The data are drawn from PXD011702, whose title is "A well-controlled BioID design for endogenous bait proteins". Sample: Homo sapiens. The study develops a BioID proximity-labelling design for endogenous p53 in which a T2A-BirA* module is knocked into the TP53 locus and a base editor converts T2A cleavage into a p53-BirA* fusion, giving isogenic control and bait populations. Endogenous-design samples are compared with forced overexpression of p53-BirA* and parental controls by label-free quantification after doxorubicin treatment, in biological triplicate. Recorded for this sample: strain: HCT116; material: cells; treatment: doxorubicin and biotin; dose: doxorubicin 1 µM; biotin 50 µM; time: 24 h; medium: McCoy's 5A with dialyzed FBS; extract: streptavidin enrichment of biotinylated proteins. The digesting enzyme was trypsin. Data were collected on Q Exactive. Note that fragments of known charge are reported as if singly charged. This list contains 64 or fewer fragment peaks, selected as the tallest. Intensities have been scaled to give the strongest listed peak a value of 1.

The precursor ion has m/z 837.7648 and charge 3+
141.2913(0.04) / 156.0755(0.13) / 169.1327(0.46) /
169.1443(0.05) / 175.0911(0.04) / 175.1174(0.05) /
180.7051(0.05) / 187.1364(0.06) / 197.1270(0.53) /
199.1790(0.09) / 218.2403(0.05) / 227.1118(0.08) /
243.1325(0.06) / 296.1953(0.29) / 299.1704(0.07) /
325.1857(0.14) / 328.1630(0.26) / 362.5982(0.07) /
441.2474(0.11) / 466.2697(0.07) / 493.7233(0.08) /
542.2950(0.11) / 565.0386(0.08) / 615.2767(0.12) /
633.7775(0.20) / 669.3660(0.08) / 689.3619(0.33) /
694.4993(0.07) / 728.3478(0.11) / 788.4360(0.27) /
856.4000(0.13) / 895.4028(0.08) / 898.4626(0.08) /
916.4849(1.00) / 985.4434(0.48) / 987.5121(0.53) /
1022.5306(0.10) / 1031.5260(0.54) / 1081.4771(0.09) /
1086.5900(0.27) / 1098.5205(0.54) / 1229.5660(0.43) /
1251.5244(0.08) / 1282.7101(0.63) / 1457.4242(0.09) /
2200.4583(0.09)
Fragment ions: 156.0755 = y1 | 227.1118 = y2 | 328.1630 = y3 | 441.2474 = y4 | 542.2950 = y5 | 689.3619 = y6 | 788.4360 = y7 | 916.4849 = y9 | 987.5121 = y10 | 1086.5900 = y11 | 1282.7101 = y13 | 728.3478 = b7 | 856.4000 = b8 | 985.4434 = b9 | 1098.5205 = b10 | 1229.5660 = b11 | 898.4626 = y9-H2O | 199.1790 = a2 | 169.1327 = internal PV-CO | 197.1270 = internal PV | 243.1325 = internal EL | 296.1953 = internal PVV | 299.1704 = internal VAGA
Suggested sequence: ILDDEAAQELMPVVAGAVFTLTAH - secure
PTMs: none; Error: -0.0 ppm; Backbone bonds with an ion: 15 of 23; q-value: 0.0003; From protein: Nuclear pore complex protein Nup205 (NUP205, Q92621); Species: Homo sapiens; Specificity: one end was not made by the enzyme; Order taken from the database: I1-A7, P12-V13, G16-A17